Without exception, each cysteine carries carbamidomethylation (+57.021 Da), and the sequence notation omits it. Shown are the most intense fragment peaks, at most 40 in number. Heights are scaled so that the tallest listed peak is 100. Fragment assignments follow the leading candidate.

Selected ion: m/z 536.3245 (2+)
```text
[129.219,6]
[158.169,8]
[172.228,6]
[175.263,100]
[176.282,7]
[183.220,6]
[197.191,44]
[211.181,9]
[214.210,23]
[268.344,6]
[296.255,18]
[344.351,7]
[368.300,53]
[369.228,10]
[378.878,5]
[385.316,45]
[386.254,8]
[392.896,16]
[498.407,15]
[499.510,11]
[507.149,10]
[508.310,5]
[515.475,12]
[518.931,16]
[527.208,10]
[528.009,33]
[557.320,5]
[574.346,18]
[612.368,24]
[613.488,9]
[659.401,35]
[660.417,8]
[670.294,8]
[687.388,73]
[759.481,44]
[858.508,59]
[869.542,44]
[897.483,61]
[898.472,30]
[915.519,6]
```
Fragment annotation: {"659.401": "a6", "687.388": "b6", "858.508": "y7"}
Sequences that fit:
1. GRVFNIPIR - 0.90
Mods: none; Measured neutral mass: 1070.634 Da; Residues whose order the peaks leave open: G1-R2, V3-I6, P7-R9

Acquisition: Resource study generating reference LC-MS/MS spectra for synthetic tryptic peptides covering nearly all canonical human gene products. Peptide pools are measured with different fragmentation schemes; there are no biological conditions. Experimental condition: run type: standard. Fragmentation: HCD. Origin: chemical peptide synthesis.